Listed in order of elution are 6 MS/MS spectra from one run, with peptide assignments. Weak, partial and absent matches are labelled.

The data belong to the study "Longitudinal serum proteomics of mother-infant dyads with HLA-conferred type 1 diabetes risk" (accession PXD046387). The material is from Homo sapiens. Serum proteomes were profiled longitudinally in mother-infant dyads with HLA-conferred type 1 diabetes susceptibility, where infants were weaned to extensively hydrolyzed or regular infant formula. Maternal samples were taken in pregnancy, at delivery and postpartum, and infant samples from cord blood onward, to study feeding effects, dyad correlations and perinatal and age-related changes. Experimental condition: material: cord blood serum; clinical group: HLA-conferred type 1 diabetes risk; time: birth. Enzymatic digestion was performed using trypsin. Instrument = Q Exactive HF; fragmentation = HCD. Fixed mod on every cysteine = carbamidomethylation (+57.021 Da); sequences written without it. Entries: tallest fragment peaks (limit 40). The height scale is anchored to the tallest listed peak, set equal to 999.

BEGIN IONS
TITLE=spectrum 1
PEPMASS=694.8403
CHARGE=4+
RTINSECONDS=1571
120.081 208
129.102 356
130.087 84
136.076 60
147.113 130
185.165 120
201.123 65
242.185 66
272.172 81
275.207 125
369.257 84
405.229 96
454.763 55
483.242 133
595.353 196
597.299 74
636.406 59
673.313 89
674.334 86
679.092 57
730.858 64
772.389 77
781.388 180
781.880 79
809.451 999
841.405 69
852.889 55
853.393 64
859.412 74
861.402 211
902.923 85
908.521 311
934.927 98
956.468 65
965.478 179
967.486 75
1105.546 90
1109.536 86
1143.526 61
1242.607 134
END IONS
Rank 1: LVRPEVDVM[Oxidation]CTAFHD[Dehydrated]NEETFLKK
Confidence: low
Close rivals: LVRPEVDVM[Oxidation]CTAFHDNE[Dehydrated]ETFLKK, very low; LVRPEVDVM[Oxidation]CTAFHDNEE[Dehydrated]TFLKK, very low
Ions assigned (first sequence): 809.45 [b7], 129.10 [y1-H2O], 908.52 [b8], 861.40 [y14++], 120.08 [F immonium], 595.35 [b5], 781.39 [y13++], 1242.61 [y10], 147.11 [y1], 275.21 [y2], 185.17 [a2], 934.93 [y15++], 405.23 [b7++], 1105.55 [y9], 902.92 [y15-CH4SO++], 369.26 [b3], 130.09 [y1-NH3], 772.39 [y13-H2O++], 242.19 [internal LK], 853.39 [y14-NH3++ isotope], 730.86 [y12++], 636.41 [y5], 454.76 [b8++], 852.89 [y14-NH3++]

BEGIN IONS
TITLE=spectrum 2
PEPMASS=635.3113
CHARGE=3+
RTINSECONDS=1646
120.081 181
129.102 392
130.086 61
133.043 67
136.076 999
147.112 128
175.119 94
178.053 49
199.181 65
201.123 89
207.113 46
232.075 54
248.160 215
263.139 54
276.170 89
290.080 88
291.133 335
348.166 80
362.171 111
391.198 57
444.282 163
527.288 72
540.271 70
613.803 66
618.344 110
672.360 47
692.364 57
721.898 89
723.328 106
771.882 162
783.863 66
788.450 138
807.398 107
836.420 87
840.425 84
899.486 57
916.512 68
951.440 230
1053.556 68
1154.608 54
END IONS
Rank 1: [Formyl]-VYACEVTHQGLSSPVTK
Confidence: fairly high
Monoisotopic mass: 1902.9146 Da
Matched intensity: 70%
Ions assigned: 136.08 [Y immonium], 129.10 [y1-H2O], 291.13 [b2], 248.16 [y2], 444.28 [y4], 771.88 [y14++], 788.45 [y8], 147.11 [y1], 362.17 [b3], 618.34 [y6], 807.40 [y15++], 201.12 [internal VT], 290.08 [internal CE], 527.29 [y10++], 916.51 [y9], 1053.56 [y10], 133.04 [C(cam) immonium], 130.09 [y1-NH3], 899.49 [y9-NH3], 232.08 [internal AC], 1154.61 [y11], 263.14 [a2]

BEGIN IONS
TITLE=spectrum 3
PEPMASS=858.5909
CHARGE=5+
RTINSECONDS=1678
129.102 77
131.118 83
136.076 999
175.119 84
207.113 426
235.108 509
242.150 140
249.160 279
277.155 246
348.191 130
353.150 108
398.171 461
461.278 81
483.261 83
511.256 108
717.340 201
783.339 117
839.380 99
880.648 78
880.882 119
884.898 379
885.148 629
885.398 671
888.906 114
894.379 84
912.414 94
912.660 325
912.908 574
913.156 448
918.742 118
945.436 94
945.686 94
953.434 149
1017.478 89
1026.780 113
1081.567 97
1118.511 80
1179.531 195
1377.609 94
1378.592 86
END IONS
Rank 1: YAYLLQPSQFHGEPCNFSDKEVEDCVTNRPCGSQVR isolated at M+1
Confidence: fairly high
Monoisotopic mass: 4286.9208 Da
Matched intensity: 50%
Ions assigned: 136.08 [Y immonium], 235.11 [b2], 398.17 [b3], 207.11 [a2], 249.16 [internal YL-CO], 277.16 [internal YL], 717.34 [y12++], 953.43 [b16++], 242.15 [internal LQ], 348.19 [internal AYL], 918.74 [y23+++], 888.91 [y15++], 511.26 [b4], 839.38 [y14++], 1377.61 [y23++], 1017.48 [y17++], 175.12 [y1], 483.26 [a4], 461.28 [internal AYLL], 1118.51 [y19++]

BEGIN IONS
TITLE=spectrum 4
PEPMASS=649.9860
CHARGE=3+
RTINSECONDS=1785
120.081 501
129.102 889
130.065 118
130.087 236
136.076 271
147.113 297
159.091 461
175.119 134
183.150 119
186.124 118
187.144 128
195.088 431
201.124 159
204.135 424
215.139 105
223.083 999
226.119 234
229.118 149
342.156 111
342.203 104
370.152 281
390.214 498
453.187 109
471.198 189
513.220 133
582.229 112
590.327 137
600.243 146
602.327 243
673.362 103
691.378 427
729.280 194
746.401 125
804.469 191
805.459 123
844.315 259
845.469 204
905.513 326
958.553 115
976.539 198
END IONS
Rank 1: [Formyl]-GHFTEEDKATITSLWGK
Confidence: fairly high
Monoisotopic mass: 1946.9374 Da
Matched intensity: 81%
Ions assigned: 223.08 [b2], 129.10 [y1-H2O], 120.08 [F immonium], 390.21 [y3], 159.09 [W immonium], 195.09 [a2], 691.38 [y6], 204.14 [y2], 905.51 [y8], 147.11 [y1], 370.15 [b3], 844.32 [b7], 130.09 [y1-NH3], 976.54 [y9], 729.28 [b6], 804.47 [y7], 471.20 [b4], 201.12 [internal SL], 600.24 [b5], 590.33 [y5], 513.22 [b9-H2O++], 187.14 [internal TI-CO], 186.12 [y2-H2O], 582.23 [b5-H2O], 342.16 [a3], 453.19 [b4-H2O], 215.14 [internal TI], 673.36 [y6-H2O]

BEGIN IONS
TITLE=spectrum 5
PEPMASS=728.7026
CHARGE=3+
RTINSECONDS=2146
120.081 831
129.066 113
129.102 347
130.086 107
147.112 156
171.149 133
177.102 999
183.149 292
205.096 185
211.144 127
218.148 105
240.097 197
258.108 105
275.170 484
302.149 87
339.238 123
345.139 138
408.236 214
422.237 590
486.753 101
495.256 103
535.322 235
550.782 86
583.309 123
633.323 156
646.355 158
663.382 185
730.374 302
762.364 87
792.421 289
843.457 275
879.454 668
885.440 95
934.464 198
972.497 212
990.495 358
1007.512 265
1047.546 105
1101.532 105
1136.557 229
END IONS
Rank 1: GFPIKEDFLEQSEQLFGAK isolated at M+1
Confidence: fairly high
Monoisotopic mass: 2182.0946 Da
Matched intensity: 81%
Ions assigned: 177.10 [a2], 120.08 [F immonium], 879.45 [y8], 422.24 [y4], 275.17 [y3], 129.10 [y1-H2O], 730.37 [internal PIKEDF], 183.15 [internal PI-CO], 792.42 [y7], 1007.51 [y9], 535.32 [y5], 1136.56 [y10], 934.46 [b8], 240.10 [internal EQ-H2O], 205.10 [b2], 663.38 [y6], 646.36 [y6-NH3], 147.11 [y1], 345.14 [internal EQS], 211.14 [internal PI], 339.24 [internal PIK], 583.31 [internal PIKED], 129.07 [internal GA], 130.09 [y1-NH3], 258.11 [internal EQ], 218.15 [y2], 1047.55 [b9], 495.26 [y9-H2O++], 302.15 [b3]

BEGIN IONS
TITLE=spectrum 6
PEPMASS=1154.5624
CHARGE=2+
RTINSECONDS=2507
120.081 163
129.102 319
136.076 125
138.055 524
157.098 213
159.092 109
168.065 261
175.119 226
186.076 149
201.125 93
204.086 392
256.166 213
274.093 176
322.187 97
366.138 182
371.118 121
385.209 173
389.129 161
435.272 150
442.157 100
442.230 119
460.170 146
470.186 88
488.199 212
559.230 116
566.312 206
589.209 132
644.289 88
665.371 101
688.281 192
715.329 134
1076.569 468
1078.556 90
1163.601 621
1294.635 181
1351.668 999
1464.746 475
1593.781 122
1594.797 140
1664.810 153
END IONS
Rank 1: [Carbamyl]-IVEGSDAEIGMSPWQVMLFR
Confidence: fairly high
Monoisotopic mass: 2307.1028 Da
Matched intensity: 63%
Ions assigned: 1351.67 [y11], 1163.60 [y9], 1464.75 [y12], 1076.57 [y8], 129.10 [a1], 175.12 [y1], 157.10 [b1], 256.17 [b2], 566.31 [y4], 1294.64 [y10], 385.21 [b3], 120.08 [F immonium], 389.13 [internal EGSD], 1664.81 [y14], 435.27 [y3], 1594.80 [y13 isotope], 715.33 [b7], 1593.78 [y13], 442.23 [b4], 159.09 [W immonium], 322.19 [y2], 644.29 [b6]